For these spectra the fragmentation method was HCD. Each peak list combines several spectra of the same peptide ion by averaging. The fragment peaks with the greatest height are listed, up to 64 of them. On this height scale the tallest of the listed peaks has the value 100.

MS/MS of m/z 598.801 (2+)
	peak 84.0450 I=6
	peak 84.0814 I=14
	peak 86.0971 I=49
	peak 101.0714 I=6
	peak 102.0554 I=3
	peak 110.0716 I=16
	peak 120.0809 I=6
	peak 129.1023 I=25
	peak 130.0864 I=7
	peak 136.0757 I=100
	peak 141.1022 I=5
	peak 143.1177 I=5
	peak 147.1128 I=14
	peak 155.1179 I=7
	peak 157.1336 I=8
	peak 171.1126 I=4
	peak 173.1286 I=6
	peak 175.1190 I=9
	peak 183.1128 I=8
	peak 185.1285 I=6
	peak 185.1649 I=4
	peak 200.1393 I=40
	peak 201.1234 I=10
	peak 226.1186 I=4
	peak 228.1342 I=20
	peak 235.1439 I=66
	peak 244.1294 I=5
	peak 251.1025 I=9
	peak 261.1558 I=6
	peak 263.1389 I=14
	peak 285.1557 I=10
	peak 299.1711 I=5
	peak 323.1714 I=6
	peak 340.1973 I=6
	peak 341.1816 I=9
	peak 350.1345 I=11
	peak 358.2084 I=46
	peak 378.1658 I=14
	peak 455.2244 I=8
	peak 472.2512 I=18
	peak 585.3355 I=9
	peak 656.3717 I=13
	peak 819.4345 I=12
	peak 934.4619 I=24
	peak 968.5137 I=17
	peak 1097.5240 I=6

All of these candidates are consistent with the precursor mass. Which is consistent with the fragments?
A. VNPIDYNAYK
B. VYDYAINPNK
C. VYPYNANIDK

B, namely VYDYAINPNK.

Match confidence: 99%
Fragment ions:
136.0757	Imm-Y
235.1439	a2+
86.0971	Imm-L/I
358.2084	y3+
200.1393	int. IN-CO
129.1023	y1-H2O+
934.4619	y8+
228.1342	int. IN
472.2512	y4+
84.0814	Imm-K-NH3
263.1389	b2+
147.1128	y1+
378.1658	b3+
656.3717	y6+
819.4345	y7+
350.1345	int. DYA
585.3355	y5+
341.1816	y3-NH3+
157.1336	int. AI-CO
455.2244	y4-NH3+
130.0864	y1-NH3+
1097.5240	y9+
261.1558	y2+
185.1285	int. AI
340.1973	y3-H2O+
299.1711	int. AIN
244.1294	y2-NH3+